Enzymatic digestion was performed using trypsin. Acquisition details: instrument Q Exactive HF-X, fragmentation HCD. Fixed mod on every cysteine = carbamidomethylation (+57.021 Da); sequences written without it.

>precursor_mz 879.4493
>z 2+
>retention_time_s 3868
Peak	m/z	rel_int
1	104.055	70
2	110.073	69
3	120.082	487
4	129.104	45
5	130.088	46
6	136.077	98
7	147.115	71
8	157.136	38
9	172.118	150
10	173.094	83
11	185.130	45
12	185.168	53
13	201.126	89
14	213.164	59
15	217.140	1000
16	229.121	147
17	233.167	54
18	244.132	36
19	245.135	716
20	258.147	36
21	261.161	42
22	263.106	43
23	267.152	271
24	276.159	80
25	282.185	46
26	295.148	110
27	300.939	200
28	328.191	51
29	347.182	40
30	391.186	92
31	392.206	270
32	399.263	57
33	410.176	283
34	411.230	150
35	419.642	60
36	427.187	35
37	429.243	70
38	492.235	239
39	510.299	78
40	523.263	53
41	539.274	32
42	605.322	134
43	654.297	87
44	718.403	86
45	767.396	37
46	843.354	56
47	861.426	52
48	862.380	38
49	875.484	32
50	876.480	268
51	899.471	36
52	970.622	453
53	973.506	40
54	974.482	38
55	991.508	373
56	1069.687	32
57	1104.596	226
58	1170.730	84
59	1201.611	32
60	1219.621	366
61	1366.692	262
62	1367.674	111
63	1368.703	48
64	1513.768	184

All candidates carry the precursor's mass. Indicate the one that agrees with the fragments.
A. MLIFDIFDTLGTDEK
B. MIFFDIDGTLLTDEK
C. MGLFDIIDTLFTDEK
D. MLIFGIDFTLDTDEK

B, that is, MIFFDIDGTLLTDEK. The matched b and y ions number 7 for A, 16 for B, 5 for C and 7 for D.

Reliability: 0.99
Fragment matches: {"104.055": "immonium M", "120.082": "immonium F", "129.104": "y1-H2O", "130.088": "y1-NH3", "147.115": "y1", "201.126": "int(DI-CO)", "217.140": "a2", "229.121": "int(DI)", "233.167": "int(IF-CO)", "245.135": "b2", "258.147": "y2-H2O", "261.161": "int(IF)", "263.106": "int(FD)", "267.152": "int(FF-CO)", "276.159": "y2", "295.148": "int(FF)", "391.186": "y3", "392.206": "b3", "410.176": "int(FFD)", "492.235": "y4", "523.263": "int(IFFD)", "539.274": "b4", "605.322": "y5", "654.297": "b5", "718.403": "y6", "767.396": "b6", "876.480": "y8", "973.506": "y9-H2O", "974.482": "y9-NH3", "991.508": "y9", "1104.596": "y10", "1201.611": "y11-H2O", "1219.621": "y11", "1366.692": "y12", "1513.768": "y13"}